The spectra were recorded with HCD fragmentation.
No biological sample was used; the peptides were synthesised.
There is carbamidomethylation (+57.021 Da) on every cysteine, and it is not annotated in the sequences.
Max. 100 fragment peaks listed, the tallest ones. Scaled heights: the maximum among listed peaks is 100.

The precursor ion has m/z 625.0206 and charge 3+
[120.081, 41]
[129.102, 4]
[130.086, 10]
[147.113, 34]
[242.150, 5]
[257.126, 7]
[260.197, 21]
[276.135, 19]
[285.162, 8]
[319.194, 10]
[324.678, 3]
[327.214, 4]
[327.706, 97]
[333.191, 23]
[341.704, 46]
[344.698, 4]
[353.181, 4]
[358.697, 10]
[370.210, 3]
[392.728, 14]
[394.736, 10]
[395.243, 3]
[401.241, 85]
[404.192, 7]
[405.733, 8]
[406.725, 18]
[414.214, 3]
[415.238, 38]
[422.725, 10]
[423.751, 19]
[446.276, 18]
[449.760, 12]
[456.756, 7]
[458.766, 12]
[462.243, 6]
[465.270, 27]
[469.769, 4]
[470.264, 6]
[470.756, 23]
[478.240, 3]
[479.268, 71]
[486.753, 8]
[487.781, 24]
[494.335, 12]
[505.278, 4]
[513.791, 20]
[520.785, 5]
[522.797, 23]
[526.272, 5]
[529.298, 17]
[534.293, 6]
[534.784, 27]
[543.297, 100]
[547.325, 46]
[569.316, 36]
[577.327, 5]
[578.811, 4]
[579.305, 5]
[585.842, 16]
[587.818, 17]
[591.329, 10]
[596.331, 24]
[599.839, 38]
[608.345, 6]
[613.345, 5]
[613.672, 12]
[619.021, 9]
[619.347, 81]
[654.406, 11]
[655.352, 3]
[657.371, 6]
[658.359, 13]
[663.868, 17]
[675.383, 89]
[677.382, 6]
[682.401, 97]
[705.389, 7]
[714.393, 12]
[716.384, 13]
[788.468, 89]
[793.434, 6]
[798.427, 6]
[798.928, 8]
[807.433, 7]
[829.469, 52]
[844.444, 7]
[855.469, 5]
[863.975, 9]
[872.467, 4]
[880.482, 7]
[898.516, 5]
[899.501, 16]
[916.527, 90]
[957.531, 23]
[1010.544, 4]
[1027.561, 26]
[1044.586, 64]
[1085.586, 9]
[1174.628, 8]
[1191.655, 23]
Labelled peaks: 147.113 = y1 +K; 260.197 = y2 +L; 446.276 = y3 +W; 547.325 = y4 +T; 675.383 = y5 +Q; 788.468 = y6 +L; 394.736 = y6(2+); 916.527 = y7 +Q; 458.766 = y7(2+); 1044.586 = y8 +Q; 522.797 = y8(2+); 1191.655 = y9 +F; 596.331 = y9(2+); 880.482 = y14(2+); 327.214 = b3 +LGR; 569.316 = b5 +QN; 285.162 = b5(2+); 682.401 = b6 +I; 341.704 = b6(2+); 829.469 = b7 +F; 415.238 = b7(2+); 957.531 = b8 +Q; 479.268 = b8(2+); 1085.586 = b9 +Q; 543.297 = b9(2+); 599.839 = b10(2+) +L; 663.868 = b11(2+) +Q; 714.393 = b12(2+) +T; 807.433 = b13(2+) +W; 863.975 = b14(2+) +L; 129.102 = y1-H2O; 130.086 = y1-NH3; 657.371 = y5-H2O; 658.359 = y5-NH3; 898.516 = y7-H2O; 899.501 = y7-NH3; 449.760 = y7-H2O(2+); 1027.561 = y8-NH3; 513.791 = y8-H2O(2+); 1174.628 = y9-NH3; 587.818 = y9-NH3(2+); 333.191 = b6-NH3(2+); 406.725 = b7-NH3(2+); 470.264 = b8-H2O(2+); 470.756 = b8-NH3(2+); 534.293 = b9-H2O(2+); 534.784 = b9-NH3(2+); 591.329 = b10-NH3(2+); 655.352 = b11-NH3(2+); 705.389 = b12-H2O(2+); 798.427 = b13-H2O(2+); 855.469 = b14-NH3(2+); 654.406 = a6; 619.021 = parent-H2O(3+); 619.347 = parent-NH3(3+); 242.150 = int. QL; 257.126 = int. QQ; 276.135 = int. FQ; 370.210 = int. QQL; 404.192 = int. FQQ; 120.081 = imm(F); 798.928 = b13-H2O(2+)+i
Best candidate: LGRQNIFQQLQTWLK [99%]
Calculated monoisotopic mass: 1872.0370 Da; Intensity explained: 77%; Bond coverage: 12 of 14; Measured neutral mass: 1872.040 Da